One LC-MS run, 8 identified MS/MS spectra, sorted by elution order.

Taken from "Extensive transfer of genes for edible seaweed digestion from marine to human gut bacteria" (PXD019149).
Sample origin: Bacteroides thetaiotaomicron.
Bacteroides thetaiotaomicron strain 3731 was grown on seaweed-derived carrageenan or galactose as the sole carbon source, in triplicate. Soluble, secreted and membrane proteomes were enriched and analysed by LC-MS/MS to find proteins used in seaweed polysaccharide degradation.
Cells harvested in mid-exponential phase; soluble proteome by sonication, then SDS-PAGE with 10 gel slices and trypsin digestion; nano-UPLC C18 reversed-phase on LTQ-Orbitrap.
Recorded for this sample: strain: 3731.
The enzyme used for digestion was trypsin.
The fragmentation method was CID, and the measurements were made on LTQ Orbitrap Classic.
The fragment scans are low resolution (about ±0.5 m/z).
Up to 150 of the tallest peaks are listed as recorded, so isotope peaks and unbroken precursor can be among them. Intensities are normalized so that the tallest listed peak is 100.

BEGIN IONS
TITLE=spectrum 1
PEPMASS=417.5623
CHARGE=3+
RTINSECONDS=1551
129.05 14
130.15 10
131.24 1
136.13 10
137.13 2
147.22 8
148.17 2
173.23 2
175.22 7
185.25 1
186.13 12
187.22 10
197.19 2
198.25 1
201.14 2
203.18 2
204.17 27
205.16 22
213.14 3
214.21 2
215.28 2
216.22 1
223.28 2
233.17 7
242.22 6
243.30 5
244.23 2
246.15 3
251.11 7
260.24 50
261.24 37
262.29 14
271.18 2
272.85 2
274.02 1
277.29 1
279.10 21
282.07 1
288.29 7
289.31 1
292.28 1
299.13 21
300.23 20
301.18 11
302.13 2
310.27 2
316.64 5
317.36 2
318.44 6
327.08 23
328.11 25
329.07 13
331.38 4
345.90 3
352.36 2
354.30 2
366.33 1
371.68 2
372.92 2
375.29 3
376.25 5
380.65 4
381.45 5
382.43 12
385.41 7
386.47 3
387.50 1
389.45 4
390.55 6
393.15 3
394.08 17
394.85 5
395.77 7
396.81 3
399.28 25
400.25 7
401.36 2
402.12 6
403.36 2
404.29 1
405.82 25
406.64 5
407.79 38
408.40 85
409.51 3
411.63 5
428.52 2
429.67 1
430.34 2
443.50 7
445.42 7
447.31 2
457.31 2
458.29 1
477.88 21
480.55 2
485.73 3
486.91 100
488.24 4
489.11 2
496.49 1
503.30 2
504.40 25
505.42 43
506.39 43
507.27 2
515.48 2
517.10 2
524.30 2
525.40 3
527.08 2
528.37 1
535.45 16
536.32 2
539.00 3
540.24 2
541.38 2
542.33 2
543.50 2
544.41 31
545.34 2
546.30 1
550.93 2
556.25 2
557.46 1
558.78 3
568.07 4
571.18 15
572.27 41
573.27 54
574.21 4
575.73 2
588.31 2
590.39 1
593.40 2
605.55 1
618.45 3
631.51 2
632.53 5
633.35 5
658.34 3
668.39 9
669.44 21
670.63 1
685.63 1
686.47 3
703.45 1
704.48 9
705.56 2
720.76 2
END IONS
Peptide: YDSVNKVNAIK (95%)
Bonds covered: 4 of 10; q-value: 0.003; Protein: Small ribosomal subunit protein uS8 (rpsH, Q8A490); Residues whose order the peaks leave open: Y1-D2, S3-V4, N5-A9
Fragment ions: 129.05 y1-H2O, 136.13 Y immonium, 147.22 y1, 260.24 y2, 279.10 b2, 394.08 y7 2+, 486.91 y9 2+, 535.45 y10-H2O 2+, 544.41 y5 or y10 2+

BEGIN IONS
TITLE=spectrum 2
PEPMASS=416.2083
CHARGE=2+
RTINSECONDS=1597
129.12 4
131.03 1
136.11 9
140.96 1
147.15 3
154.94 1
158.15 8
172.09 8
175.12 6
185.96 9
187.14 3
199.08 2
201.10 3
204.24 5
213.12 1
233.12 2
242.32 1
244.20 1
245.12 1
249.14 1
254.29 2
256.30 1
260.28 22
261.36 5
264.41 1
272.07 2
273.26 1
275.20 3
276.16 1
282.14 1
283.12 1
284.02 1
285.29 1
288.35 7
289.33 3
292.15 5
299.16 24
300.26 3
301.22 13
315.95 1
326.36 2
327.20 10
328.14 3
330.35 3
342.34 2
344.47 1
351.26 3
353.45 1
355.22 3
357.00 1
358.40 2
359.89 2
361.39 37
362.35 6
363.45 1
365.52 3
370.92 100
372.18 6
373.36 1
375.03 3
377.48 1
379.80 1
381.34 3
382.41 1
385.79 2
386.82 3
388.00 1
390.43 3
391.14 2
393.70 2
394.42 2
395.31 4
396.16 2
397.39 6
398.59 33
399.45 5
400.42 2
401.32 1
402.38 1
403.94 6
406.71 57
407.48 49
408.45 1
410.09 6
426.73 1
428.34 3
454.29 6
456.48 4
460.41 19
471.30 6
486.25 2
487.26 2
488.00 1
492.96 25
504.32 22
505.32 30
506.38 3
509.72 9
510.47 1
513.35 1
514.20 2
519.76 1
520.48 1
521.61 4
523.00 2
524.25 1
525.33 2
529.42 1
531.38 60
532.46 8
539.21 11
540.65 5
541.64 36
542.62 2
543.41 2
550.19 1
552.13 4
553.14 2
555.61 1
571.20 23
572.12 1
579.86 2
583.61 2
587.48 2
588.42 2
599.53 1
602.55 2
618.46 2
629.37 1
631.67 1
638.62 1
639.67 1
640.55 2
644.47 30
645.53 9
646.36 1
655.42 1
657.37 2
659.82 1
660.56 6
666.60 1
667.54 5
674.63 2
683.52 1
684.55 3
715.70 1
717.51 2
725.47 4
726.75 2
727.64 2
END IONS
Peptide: NGEAVWR (99%)
Bonds covered: 5 of 6; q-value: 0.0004; Residues whose order the peaks leave open: N1-G2
Fragment ions: 158.15 y1-NH3, 172.09 b2, 175.12 y1, 301.22 b3, 355.22 b4-NH3, 361.39 y2, 362.35 y2 M+1, 372.18 b4, 373.36 b4 M+1, 406.71 parent-H2O 2+, 454.29 b5-NH3, 460.41 y3, 471.30 b5, 531.38 y4, 532.46 y4 M+1, 660.56 y5

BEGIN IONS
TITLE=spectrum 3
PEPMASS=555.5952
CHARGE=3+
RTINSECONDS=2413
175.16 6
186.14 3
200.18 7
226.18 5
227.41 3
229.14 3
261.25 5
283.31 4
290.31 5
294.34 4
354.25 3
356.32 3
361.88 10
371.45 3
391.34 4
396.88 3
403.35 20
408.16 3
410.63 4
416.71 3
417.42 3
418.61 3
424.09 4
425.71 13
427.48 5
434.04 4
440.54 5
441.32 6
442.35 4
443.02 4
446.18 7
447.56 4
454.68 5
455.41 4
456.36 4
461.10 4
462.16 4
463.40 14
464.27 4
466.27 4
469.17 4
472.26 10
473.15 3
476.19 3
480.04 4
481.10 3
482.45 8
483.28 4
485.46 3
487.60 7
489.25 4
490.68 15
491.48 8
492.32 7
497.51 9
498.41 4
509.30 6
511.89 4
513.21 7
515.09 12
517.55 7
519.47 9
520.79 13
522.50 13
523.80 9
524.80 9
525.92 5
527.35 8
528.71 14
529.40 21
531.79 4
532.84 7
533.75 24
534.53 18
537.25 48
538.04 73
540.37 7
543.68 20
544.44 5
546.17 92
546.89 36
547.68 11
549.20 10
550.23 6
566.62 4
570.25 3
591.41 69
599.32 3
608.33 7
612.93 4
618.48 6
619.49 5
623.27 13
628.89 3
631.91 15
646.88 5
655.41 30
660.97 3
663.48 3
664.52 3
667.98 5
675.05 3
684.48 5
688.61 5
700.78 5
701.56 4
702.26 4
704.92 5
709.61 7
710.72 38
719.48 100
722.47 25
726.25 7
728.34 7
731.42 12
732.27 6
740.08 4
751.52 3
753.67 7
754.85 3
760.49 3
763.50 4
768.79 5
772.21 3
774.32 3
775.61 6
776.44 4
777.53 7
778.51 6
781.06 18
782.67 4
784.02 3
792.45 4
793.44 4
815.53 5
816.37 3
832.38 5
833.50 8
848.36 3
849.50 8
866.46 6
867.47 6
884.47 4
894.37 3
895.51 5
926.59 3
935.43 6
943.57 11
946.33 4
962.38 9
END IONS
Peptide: NLQDKESQMGMIDR (99%)
Bonds covered: 8 of 13; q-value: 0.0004; Protein: ATP synthase subunit b (atpF, Q8A9U9); Residues whose order the peaks leave open: N1-L2, D4-K5, E6-S7, G10-M11, D13-R14
Fragment ions: 290.31 y2, 356.32 b3, 361.88 y6 2+, 403.35 y3, 425.71 y7 2+, 463.40 b8-H2O 2+, 472.26 b8 2+, 533.75 y9 2+, 538.04 b9 2+, 591.41 y5, 631.91 b11 2+, 655.41 y11 2+, 719.48 y12 2+, 722.47 y6, 815.53 b7, 943.57 b8

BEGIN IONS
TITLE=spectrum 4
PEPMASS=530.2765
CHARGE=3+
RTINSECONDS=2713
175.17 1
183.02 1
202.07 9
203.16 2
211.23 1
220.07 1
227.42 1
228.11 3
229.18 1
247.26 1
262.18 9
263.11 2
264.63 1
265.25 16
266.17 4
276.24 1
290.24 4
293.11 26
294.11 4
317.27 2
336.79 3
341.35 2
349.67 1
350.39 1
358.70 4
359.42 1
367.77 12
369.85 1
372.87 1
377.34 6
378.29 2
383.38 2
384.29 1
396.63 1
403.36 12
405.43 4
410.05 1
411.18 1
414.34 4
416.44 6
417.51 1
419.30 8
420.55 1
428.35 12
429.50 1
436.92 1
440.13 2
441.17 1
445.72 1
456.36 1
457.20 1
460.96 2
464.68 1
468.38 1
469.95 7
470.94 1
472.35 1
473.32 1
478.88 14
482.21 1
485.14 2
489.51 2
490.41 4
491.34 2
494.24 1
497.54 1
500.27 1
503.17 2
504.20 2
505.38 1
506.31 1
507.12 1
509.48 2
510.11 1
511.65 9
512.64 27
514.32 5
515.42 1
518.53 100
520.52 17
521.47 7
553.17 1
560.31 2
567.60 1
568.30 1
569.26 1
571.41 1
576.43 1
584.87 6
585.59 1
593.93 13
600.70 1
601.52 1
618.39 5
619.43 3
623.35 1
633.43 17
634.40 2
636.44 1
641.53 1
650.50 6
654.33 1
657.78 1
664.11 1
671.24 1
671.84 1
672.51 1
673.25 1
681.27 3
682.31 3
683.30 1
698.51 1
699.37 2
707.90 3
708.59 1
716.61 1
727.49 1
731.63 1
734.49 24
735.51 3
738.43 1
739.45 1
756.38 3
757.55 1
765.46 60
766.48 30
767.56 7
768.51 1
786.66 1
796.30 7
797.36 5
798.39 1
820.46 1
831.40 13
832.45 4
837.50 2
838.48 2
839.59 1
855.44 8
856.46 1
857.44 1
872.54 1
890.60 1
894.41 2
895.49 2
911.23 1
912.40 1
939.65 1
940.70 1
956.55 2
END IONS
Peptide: QKVEVDGVTTELDR (99%)
Bonds covered: 7 of 13; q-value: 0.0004; Residues whose order the peaks leave open: Q1-V5, D6-G7, T10-E11
Fragment ions: 202.07 y3 2+, 290.24 y2, 293.11 b5 2+, 367.77 y6 2+, 403.36 y3, 428.35 b8 2+, 478.88 b9 2+, 514.32 y4-H2O, 515.42 y4-H2O M+1, 520.52 b10-H2O 2+, 593.93 b11 2+, 633.43 y5, 634.40 y5 M+1, 650.50 b12 2+, 707.90 b13 2+, 734.49 y6, 735.51 y6 M+1, 756.38 b7, 757.55 b7 M+1, 837.50 b8-H2O, 855.44 b8, 856.46 b8 M+1

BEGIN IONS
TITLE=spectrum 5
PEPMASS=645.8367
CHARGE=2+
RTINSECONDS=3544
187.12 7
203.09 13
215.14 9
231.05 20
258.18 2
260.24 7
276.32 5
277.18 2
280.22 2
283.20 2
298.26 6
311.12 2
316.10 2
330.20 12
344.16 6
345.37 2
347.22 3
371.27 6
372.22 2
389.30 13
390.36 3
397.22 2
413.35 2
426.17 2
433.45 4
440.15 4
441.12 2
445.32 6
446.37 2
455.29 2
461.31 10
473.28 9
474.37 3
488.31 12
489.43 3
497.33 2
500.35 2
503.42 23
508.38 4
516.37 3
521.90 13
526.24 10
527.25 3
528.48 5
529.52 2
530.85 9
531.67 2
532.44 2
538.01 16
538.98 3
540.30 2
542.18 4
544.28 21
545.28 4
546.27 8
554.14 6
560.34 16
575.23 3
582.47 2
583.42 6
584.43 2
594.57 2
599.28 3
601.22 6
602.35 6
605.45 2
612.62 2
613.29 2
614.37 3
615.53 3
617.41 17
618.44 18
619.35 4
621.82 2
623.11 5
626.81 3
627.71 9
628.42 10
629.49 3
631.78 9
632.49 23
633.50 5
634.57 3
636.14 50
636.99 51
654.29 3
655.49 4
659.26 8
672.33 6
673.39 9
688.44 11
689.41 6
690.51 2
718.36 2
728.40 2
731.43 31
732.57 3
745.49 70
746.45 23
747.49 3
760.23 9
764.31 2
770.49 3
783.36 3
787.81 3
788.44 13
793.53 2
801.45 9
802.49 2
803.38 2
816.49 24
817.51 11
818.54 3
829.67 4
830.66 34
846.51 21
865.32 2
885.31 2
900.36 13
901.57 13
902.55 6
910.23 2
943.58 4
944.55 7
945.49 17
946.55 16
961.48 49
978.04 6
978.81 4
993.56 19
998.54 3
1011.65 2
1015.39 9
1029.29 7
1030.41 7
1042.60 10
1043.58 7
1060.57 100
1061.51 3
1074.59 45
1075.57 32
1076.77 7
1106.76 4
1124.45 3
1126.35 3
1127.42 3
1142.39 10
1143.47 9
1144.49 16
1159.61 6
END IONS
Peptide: MVVDTLENLEK (99%)
Bonds covered: 10 of 10; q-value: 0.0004; Residues whose order the peaks leave open: none
Fragment ions: 203.09 a2, 231.05 b2, 258.18 y2-H2O, 276.32 y2, 330.20 b3, 371.27 y3-H2O, 389.30 y3, 390.36 y3 M+1, 445.32 b4, 446.37 b4 M+1, 503.42 y4, 530.85 y9 2+, 546.27 b5, 614.37 y5-H2O, 632.49 y5, 633.50 y5 M+1, 636.99 parent-H2O 2+, 659.26 b6, 745.49 y6, 746.45 y6 M+1, 770.49 b7-H2O, 788.44 b7, 846.51 y7, 943.58 y8-H2O, 944.55 y8-NH3, 961.48 y8, 998.54 b9-NH3, 1015.39 b9, 1042.60 y9-H2O, 1060.57 y9, 1061.51 y9 M+1, 1144.49 b10, 1159.61 y10

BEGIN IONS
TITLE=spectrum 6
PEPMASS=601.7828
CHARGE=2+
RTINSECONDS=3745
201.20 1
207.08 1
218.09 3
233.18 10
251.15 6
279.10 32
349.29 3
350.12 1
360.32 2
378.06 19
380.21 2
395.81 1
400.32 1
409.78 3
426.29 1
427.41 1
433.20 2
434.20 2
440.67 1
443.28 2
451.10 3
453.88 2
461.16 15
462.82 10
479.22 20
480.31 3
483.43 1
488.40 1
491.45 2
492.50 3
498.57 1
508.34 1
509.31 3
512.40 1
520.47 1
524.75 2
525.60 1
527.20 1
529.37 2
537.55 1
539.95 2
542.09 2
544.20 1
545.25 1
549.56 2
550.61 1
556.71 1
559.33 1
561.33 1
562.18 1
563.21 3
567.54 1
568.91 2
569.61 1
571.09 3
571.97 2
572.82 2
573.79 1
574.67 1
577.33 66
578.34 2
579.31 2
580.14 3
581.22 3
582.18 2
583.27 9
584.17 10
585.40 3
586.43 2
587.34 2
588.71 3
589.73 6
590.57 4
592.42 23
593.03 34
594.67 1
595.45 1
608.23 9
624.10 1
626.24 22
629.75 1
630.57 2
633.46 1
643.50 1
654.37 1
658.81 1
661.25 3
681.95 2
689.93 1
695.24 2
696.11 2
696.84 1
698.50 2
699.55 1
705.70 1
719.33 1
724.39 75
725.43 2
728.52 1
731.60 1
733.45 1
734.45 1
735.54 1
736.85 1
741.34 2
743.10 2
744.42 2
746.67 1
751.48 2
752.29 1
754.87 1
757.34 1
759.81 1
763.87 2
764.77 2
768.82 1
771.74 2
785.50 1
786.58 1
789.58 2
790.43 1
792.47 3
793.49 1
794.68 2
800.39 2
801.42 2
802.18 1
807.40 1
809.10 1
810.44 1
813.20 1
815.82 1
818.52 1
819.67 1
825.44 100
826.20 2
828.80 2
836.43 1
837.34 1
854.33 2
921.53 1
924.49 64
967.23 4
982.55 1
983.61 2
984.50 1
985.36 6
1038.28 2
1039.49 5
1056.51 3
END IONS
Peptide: YDVTFPMMAK (99%)
Bonds covered: 8 of 9; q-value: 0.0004; Residues whose order the peaks leave open: P6-M7
Fragment ions: 218.09 y2, 251.15 a2, 279.10 b2, 349.29 y3, 378.06 b3, 461.16 b4-H2O, 462.82 y8 2+, 479.22 b4, 577.33 y5, 578.34 y5 M+1, 593.03 parent-H2O 2+, 608.23 b5-H2O, 626.24 b5, 724.39 y6, 725.43 y6 M+1, 825.44 y7, 924.49 y8, 985.36 b8, 1039.49 y9, 1056.51 b9

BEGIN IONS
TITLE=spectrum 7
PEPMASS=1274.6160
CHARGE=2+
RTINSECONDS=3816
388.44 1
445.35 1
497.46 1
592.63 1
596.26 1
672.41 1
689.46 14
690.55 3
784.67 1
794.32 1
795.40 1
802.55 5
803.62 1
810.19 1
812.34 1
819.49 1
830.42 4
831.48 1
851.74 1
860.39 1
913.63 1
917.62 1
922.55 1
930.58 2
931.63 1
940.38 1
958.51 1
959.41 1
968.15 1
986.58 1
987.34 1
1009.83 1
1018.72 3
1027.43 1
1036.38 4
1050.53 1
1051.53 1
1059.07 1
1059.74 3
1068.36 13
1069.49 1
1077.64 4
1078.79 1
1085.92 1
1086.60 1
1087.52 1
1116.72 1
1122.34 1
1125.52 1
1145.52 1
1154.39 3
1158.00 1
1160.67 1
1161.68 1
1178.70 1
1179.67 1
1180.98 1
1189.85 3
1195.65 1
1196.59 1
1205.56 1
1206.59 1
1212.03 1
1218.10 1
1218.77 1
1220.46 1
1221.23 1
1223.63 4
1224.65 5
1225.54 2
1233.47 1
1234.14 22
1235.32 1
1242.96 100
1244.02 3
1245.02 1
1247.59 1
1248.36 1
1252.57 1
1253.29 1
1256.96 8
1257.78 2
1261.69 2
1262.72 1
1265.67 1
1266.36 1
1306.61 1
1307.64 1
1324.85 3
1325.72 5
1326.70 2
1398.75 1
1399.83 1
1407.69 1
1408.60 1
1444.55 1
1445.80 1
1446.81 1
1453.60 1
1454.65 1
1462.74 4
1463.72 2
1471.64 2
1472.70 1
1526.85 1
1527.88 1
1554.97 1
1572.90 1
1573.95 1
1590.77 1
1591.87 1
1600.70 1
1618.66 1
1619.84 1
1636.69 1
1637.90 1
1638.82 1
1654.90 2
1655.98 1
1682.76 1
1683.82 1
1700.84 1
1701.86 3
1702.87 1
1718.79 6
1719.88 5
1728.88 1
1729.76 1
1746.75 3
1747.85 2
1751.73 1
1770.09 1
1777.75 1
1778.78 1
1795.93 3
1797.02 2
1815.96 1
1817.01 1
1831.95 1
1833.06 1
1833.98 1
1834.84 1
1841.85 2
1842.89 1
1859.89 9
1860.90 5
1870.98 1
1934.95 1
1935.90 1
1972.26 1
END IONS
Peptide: IGAGDVTTDQQHTM(ox)FQLPFGAAAR (99%)
Bonds covered: 9 of 23; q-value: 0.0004; Protein: Porin family protein (DW011_12395, A0A0P0FET4); Residues whose order the peaks leave open: I1-G2, A3-V6, T7-D9, F15-Q16, P18-R24
Fragment ions: 689.46 y7, 690.55 y7 M+1, 802.55 y8, 803.62 y8 M+1, 830.42 b9, 831.48 b9 M+1, 1018.72 y18 2+, 1068.36 y19 2+ or b11-H2O, 1077.64 y10, 1078.79 y10 M+1, 1189.85 y22 2+, 1223.63 b12, 1224.65 y11, 1225.54 y11 M+1, 1325.72 y12, 1326.70 y12 M+1, 1462.74 y13, 1463.72 y13 M+1, 1701.86 y15-NH3, 1702.87 y15-NH3 M+1, 1746.75 b16, 1747.85 b16 M+1, 1859.89 b17, 1860.90 b17 M+1

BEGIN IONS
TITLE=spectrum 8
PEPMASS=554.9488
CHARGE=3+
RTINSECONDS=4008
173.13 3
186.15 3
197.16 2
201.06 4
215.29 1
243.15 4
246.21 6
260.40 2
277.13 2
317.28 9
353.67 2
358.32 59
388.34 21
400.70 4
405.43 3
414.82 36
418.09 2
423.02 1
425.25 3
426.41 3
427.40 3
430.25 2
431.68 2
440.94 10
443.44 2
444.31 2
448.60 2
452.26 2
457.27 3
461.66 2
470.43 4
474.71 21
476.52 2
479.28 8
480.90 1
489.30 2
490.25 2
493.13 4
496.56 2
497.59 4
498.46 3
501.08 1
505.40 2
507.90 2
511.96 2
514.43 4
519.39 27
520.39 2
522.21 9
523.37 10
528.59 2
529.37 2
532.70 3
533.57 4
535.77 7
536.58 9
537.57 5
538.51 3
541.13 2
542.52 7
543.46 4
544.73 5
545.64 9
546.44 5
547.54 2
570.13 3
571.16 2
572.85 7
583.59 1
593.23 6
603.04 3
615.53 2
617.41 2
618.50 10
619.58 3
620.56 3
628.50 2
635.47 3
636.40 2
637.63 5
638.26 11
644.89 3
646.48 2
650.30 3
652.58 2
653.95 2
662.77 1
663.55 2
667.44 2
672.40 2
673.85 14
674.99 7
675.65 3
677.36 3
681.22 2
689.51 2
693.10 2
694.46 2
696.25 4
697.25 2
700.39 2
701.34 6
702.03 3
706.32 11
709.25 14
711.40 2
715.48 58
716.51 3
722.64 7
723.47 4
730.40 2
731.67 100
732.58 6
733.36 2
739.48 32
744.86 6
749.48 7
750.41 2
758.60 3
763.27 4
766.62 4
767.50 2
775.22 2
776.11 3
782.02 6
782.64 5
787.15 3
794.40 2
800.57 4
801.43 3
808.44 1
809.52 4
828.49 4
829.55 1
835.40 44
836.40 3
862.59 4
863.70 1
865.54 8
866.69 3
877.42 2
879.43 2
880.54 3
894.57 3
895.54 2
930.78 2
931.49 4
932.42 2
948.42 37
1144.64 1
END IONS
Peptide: ANPM(ox)YLELPVMAAAR (99%)
Bonds covered: 11 of 14; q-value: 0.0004; Residues whose order the peaks leave open: A1-N2, P3-M4, A14-R15
Fragment ions: 186.15 b2, 246.21 y2, 317.28 y3, 358.32 y7 2+, 388.34 y4, 414.82 y8 2+, 430.25 b4, 474.71 b8 2+, 479.28 y9 2+, 519.39 y5, 520.39 y5 M+1, 523.37 b9 2+, 593.23 b5, 617.41 y11 2+, 618.50 y6, 619.58 y6 M+1, 638.26 b11 2+, 673.85 b12 2+, 706.32 b6, 709.25 b13 2+, 715.48 y7, 716.51 y7 M+1, 739.48 y13 2+, 828.49 y8, 829.55 y8 M+1, 835.40 b7, 836.40 b7 M+1, 948.42 b8